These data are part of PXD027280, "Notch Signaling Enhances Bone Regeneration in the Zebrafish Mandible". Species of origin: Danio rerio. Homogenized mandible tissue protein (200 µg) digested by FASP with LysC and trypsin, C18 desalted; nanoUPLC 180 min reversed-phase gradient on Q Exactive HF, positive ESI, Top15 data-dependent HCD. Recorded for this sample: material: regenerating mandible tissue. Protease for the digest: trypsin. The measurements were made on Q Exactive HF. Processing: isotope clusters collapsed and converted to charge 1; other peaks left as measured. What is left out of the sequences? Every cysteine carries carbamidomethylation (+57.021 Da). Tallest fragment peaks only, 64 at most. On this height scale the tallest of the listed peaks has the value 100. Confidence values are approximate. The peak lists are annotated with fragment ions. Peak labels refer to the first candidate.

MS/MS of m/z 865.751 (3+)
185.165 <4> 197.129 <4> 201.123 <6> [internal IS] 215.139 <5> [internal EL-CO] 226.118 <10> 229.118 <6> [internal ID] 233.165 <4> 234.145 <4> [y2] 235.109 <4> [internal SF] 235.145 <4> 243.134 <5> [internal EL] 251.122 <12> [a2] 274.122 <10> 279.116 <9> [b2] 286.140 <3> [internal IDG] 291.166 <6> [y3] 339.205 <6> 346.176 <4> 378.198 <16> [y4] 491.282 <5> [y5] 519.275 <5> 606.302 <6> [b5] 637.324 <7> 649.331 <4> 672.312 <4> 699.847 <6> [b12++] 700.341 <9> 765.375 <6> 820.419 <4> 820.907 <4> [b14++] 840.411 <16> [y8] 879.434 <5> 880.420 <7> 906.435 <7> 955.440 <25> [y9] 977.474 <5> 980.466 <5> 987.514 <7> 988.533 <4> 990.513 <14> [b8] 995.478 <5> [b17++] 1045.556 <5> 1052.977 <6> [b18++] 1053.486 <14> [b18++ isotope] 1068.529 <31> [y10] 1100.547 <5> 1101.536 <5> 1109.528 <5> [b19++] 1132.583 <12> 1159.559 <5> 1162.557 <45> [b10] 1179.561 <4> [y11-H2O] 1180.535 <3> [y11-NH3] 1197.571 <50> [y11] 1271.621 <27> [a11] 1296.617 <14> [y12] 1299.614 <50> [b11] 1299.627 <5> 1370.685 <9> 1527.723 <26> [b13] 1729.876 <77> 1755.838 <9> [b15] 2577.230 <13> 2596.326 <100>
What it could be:
* MFVIDRIDGDHVELDSFDISGSK (confidence 99%)
Modifications: none; Backbone bonds with an ion: 14 of 22; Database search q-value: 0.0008; Source protein: Calcium-transporting ATPase (atp2a1l, A0A2R8RK22); Position in protein: 366-388; Protein's organism: Danio rerio